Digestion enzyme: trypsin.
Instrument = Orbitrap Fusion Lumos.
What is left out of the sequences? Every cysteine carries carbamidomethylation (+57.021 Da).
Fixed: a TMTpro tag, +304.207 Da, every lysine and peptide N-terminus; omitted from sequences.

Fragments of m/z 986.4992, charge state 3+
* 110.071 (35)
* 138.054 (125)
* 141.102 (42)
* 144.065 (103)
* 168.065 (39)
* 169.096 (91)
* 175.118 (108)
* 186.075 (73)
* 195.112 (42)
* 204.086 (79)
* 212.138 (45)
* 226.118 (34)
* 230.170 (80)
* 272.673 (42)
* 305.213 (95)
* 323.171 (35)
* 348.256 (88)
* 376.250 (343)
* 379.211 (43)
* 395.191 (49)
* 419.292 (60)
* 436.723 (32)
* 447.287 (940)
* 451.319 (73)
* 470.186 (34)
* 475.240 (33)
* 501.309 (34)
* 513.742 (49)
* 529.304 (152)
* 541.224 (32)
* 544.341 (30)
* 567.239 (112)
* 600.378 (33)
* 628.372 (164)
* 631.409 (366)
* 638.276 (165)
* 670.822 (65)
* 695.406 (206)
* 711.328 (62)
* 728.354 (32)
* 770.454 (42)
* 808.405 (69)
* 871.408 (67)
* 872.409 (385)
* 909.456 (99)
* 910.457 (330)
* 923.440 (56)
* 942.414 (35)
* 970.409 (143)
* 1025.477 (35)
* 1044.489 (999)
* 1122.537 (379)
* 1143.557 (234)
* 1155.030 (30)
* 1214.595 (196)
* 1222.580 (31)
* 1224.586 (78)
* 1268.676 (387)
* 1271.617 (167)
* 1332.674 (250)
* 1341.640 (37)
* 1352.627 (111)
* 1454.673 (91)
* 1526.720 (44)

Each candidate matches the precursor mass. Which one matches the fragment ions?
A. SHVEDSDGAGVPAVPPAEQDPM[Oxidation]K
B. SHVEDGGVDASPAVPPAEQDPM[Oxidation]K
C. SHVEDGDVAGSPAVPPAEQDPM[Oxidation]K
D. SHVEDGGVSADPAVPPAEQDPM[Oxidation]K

Choice C (SHVEDGDVAGSPAVPPAEQDPM[Oxidation]K). b and y ions matched to peaks: 10 for A, 11 for B, 13 for C and 10 for D.

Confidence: 0.99
Peak identities: 451.319: y1+ +K; 695.406: y3+ +PM[Oxidation]; 1332.674: y9+; 529.304: b2+ +SH; 628.372: b3+ +V; 379.211: b4++ +E; 436.723: b5++ +D; 1044.489: b7+ +GD; 1143.557: b8+ +V; 1214.595: b9+ +A; 1271.617: b10+ +G; 728.354: b12++ +SP; 910.457: b16++; 631.409: y3-CH4SO+; 1268.676: y9-CH4SO+; 513.742: b7-H2O++; 670.822: b11-H2O++; 501.309: a2+; 600.378: a3+; 395.191: internal PPAE; 470.186: internal EQDP; 541.224: internal PAEQD; 638.276: internal PPAEQD; 110.071: H immonium; 305.213: intact tag